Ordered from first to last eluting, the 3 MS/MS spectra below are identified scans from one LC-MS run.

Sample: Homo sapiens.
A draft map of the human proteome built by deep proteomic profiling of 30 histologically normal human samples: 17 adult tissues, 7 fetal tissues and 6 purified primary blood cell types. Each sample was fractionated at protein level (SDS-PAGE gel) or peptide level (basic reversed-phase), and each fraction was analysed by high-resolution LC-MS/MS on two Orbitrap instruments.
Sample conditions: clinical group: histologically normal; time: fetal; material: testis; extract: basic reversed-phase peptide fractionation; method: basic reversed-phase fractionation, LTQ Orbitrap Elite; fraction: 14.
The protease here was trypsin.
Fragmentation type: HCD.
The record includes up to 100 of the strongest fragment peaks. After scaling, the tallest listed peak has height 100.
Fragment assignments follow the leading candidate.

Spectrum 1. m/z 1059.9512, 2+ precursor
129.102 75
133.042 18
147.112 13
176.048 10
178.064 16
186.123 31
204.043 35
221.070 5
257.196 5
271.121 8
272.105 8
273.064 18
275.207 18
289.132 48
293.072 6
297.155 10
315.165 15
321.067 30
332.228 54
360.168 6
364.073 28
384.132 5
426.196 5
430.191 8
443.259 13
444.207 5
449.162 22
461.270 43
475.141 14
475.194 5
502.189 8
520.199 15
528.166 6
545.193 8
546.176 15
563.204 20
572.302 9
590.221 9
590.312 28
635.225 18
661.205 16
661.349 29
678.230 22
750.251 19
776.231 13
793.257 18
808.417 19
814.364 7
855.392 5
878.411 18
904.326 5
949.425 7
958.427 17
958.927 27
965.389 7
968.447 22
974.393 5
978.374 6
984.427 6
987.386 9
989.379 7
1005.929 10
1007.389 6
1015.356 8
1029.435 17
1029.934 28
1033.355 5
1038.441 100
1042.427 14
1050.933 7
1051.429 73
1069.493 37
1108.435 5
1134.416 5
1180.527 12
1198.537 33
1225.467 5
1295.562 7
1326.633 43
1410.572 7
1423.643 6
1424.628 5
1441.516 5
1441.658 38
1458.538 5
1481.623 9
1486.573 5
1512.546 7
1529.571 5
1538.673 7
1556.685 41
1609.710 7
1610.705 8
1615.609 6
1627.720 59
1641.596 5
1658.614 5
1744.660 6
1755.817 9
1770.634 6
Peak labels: y1 at 147.112, y2 at 275.207, y3 at 332.228, y4 at 461.270, y5 at 590.312, y6 at 661.349, y7 at 808.417, y8 at 968.447, y9 at 1069.493, y10 at 1198.537, y11 at 1326.633, y12 at 1441.658, y13 at 1556.685, y14 at 1627.720, y14++ at 814.364, y15 at 1755.817, y15++ at 878.411, y16++ at 958.427, b1 at 204.043, b2 at 364.073, b4 at 563.204, b5 at 678.230, b6 at 793.257, b11 at 1458.538, b12 at 1529.571, b13 at 1658.614, y1-H2O at 129.102, y2-H2O at 257.196, y4-H2O at 443.259, y5-H2O at 572.302, y10-H2O at 1180.527, y12-H2O at 1423.643, y12-NH3 at 1424.628, y13-H2O at 1538.673, y14-H2O at 1609.710, y14-NH3 at 1610.705, y16-H2O++ at 949.425, b3-NH3 at 475.141, b4-H2O at 545.193, b4-NH3 at 546.176, b5-NH3 at 661.205, b6-NH3 at 776.231, b7-NH3 at 904.326, b9-NH3 at 1134.416, b11-NH3 at 1441.516, b12-NH3 at 1512.546, b13-NH3 at 1641.596, b14-NH3 at 1770.634, b16-NH3++ at 978.374, a1 at 176.048, precursor-H2O++ at 1050.933, precursor-NH3++ at 1051.429, internal GK at 186.123, internal C[+57.0215]K at 289.132, internal KAD at 315.165, internal C[+57.0215]KA at 360.168, internal KADD at 430.191, internal EEGK at 444.207, internal C[+57.0215]KAD at 475.194, imm(C(cam)) at 133.042, y16++ isotope at 958.927
Possible identities:
* [+43.0058]-C[+57.0215]C[+57.0215]KADDKETC[+57.0215]FAEEGKK (prob. 99%)
Mods: carbamylation on the N-terminus, carbamidomethylation on C1, carbamidomethylation on C2 and carbamidomethylation on C10 | Molecular formula: C84H135N25O33S3 | Protein match: Albumin (ALB, P02768) | Position in protein: 582-598 | Taxon: Homo sapiens | Residues whose order the peaks leave open: none

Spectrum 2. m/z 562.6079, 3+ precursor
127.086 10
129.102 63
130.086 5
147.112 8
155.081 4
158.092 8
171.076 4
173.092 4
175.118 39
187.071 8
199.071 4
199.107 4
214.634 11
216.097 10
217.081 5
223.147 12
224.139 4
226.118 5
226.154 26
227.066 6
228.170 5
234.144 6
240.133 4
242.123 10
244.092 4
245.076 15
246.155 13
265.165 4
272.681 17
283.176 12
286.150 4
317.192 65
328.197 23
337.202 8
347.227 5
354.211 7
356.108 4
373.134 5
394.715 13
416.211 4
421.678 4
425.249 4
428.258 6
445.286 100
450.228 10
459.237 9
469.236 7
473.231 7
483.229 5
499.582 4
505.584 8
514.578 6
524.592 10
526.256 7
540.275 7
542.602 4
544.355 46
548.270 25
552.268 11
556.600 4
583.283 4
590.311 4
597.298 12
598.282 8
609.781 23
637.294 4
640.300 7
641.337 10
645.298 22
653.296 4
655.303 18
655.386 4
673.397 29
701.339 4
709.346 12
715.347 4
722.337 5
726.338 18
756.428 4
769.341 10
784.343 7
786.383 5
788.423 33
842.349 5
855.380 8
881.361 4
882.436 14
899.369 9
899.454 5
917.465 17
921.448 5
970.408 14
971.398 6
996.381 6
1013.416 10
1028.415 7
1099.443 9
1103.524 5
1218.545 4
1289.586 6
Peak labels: y1 at 175.118, y2 at 246.155, y3 at 317.192, y4 at 445.286, y4++ at 223.147, y5 at 544.355, y5++ at 272.681, y6 at 673.397, y6++ at 337.202, y7 at 788.423, y7++ at 394.715, y8 at 917.465, y8++ at 459.237, y10 at 1103.524, y10++ at 552.268, y11 at 1218.545, y11++ at 609.781, y12 at 1289.586, y12++ at 645.298, y13++ at 709.346, y13+++ at 473.231, y14+++ at 505.584, y15++ at 786.383, y15+++ at 524.592, b6 at 583.283, b7 at 640.300, b8 at 769.341, b10 at 1013.416, y1-NH3 at 158.092, y4-NH3 at 428.258, y4-NH3++ at 214.634, y6-H2O at 655.386, y6-H2O++ at 328.197, y8-H2O at 899.454, y8-H2O++ at 450.228, b5-NH3++ at 226.118, b9-NH3 at 881.361, b10-NH3 at 996.381, precursor-H2O+++ at 556.600, internal GP-CO at 127.086, internal GP at 155.081, internal AD at 187.071, internal ED-CO at 217.081, internal PK at 226.154, internal ED-H2O at 227.066, internal VK at 228.170, internal ADG at 244.092, internal ED at 245.076, internal GPK at 283.176, internal GPKA at 354.211, internal ADGE at 373.134, internal PKADG at 469.236, internal PKADGE at 598.282
Possible identities:
* [+43.0058]-AGPKADGEEDEVKAAR (prob. 99%)
Mods: carbamylation on the N-terminus | Molecular formula: C68H112N22O28 | Protein match: Spliceosome associated factor 3, U4/U6 recycling protein (SART3, Q15020) | Position in protein: 18-33 | Taxon: Homo sapiens | Residues whose order the peaks leave open: none

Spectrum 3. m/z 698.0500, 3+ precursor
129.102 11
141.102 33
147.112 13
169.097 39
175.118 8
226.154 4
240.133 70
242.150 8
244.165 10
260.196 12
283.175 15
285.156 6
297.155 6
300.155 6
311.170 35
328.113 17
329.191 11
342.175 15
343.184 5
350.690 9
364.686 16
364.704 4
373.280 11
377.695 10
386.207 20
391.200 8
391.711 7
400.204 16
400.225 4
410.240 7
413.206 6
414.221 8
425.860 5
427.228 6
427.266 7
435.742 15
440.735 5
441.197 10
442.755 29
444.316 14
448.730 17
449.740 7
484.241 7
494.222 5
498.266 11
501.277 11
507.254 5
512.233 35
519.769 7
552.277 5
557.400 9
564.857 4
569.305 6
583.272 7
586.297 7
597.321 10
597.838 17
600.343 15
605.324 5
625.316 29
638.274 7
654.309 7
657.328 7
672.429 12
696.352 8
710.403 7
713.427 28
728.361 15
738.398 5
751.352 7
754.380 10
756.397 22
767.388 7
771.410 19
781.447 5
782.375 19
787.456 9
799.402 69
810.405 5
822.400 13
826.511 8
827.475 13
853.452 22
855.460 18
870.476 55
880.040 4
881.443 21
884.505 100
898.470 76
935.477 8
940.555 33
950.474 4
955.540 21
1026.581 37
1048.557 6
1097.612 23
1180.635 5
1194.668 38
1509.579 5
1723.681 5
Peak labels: y1 at 147.112, y2 at 260.196, y3 at 373.280, y4 at 444.316, y5 at 557.400, y6 at 672.429, y7 at 787.456, y8 at 884.505, y8++ at 442.755, y9 at 955.540, y10 at 1026.581, y11 at 1097.612, y12 at 1194.668, y12++ at 597.838, b4 at 586.297, b5 at 657.328, b6 at 728.361, b6++ at 364.686, b7 at 799.402, b7++ at 400.204, b8 at 898.470, b8++ at 449.740, b9++ at 498.266, b11++ at 569.305, y1-H2O at 129.102, b7-NH3 at 782.375, b7-H2O++ at 391.200, b8-NH3 at 881.443, b8-H2O++ at 440.735, b10-H2O at 1048.557, a7 at 771.410, a8 at 870.476, internal PA-CO at 141.102, internal PA at 169.097, internal PAA at 240.133, internal AAV at 242.150, internal DLA at 300.155, internal PAAA at 311.170, internal PDD at 328.113, internal PDDL at 441.197, internal PDDLA at 512.233, internal PDDLAL at 625.316
Possible identities:
* [+43.0058]-KREEAAAVPAAAPDDLALLK (prob. 98%)
Mods: carbamylation on the N-terminus | Molecular formula: C91H154N26O30 | Protein match: Protein LYRIC (MTDH, Q86UE4) | Position in protein: 88-107 | Taxon: Homo sapiens | Residues whose order the peaks leave open: K1-E4